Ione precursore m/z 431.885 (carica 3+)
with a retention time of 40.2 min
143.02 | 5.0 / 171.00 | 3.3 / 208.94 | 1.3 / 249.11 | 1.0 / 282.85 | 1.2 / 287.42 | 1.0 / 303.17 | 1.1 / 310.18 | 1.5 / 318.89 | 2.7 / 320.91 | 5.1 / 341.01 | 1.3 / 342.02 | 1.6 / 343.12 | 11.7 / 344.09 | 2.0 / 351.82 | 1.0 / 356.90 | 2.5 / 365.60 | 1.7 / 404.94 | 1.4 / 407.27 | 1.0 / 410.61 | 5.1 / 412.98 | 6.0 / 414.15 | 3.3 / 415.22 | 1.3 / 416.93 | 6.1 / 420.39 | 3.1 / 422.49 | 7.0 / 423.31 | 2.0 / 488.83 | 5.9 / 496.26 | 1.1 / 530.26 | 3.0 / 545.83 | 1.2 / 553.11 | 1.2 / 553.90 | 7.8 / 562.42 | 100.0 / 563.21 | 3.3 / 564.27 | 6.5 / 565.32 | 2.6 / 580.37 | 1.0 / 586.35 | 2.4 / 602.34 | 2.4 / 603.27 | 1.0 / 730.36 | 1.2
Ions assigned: y5+ at 564.27, y7++ +FQ at 420.39, y8++ +H at 488.83, y9++ +M[Oxidation] at 562.42, b2+ +GL at 171.00, b5+ +M[Oxidation]HF at 602.34, a2+ at 143.02, y5+ iso1 at 565.32, b5+ iso1 at 603.27
Peptide candidates: {"GLM[Oxidation]HFQFNVGK": 0.99}
Modifications: oxidation on M3
Chemical formula: C59H88N16O15S
Theoretical neutral mass: 1292.6336 Da
Intensity explained: 58%
Bonds covered: 5 of 10
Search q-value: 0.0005
Measured neutral mass: 1292.633 Da

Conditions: Enzyme: trypsin. Note that the data were acquired on LTQ Orbitrap Velos with CID fragmentation. MS2 resolution: low (0.5 m/z tolerance).